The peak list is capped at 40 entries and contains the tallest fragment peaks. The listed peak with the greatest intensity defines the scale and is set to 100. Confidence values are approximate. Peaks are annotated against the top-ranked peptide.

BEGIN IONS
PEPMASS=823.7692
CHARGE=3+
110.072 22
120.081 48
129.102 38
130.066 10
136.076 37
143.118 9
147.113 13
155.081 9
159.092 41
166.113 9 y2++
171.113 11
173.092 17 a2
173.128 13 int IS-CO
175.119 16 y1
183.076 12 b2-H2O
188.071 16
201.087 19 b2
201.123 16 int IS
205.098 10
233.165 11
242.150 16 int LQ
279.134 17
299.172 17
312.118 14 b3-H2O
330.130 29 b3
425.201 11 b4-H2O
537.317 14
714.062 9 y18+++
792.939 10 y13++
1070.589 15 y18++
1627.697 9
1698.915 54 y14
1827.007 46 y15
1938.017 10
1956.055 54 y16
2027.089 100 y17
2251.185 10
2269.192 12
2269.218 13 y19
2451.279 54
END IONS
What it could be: {"EAELAEKNQALQELISELERR": "90%"}
Monoisotopic mass: 2468.2871 Da
Bond coverage: 9 of 20
Order taken from the database: E1-A2, Q9-E19

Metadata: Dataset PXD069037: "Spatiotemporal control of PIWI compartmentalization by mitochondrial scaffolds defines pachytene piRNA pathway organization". Species sampled: Mus musculus. Peptides were generated by digestion with trypsin. Acquired on Q Exactive. Peaks come from MaxQuant's processed lists, in which most multiply charged fragments are given as 1+.